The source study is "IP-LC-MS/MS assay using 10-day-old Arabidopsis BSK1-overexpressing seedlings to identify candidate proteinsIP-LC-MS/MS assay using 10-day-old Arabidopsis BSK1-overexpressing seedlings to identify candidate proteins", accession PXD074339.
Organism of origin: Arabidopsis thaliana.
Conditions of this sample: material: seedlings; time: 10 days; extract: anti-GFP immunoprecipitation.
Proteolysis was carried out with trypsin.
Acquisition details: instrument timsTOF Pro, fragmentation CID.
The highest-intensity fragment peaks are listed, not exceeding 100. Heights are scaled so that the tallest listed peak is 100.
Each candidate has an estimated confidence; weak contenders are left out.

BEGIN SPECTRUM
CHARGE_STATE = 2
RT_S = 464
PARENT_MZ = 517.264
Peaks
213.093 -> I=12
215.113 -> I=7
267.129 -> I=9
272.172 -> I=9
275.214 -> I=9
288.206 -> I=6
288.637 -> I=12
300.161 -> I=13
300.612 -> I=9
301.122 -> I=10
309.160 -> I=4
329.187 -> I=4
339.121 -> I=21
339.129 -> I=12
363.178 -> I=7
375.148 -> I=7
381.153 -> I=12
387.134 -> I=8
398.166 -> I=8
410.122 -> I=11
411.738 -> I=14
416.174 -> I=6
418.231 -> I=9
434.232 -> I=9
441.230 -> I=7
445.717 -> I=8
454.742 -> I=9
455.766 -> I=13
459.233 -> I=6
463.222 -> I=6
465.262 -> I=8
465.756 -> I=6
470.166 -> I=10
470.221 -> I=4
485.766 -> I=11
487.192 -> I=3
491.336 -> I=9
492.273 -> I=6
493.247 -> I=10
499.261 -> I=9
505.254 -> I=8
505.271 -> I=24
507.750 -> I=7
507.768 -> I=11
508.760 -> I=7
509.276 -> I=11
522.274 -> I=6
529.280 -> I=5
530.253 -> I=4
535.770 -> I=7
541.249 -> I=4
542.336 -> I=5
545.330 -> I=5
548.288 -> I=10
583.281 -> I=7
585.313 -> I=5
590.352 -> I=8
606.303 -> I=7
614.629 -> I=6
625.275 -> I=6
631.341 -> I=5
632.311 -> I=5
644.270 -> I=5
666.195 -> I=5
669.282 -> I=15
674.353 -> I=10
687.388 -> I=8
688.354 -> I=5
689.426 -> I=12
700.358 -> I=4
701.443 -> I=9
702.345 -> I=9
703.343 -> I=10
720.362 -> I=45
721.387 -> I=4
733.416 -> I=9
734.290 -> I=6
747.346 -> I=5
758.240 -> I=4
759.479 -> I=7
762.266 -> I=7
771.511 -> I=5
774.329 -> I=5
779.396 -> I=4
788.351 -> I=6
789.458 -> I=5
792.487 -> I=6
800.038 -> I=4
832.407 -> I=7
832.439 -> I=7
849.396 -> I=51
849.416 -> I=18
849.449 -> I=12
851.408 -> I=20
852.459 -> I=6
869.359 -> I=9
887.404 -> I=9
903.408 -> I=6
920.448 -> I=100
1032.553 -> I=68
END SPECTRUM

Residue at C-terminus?
Lysine, symbol K.

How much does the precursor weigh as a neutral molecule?
1032.513 Da, where the mass equals 2 times (m/z − 1.00728).

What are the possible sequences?
- IAENTAAESK: 0.99

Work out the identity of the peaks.
434.232: y4
505.254: y5
583.281: b6-NH3
606.303: y6
702.345: y7-H2O
720.362: y7
849.396: y8
887.404: b9
903.408: y9-NH3
920.448: y9

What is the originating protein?
Abscisic acid receptor PYL4 (PYL4, O80920), residues 193 to 202 (other genes whose proteins hold it: 1).

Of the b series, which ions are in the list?
b9.

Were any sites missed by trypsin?
No missed sites.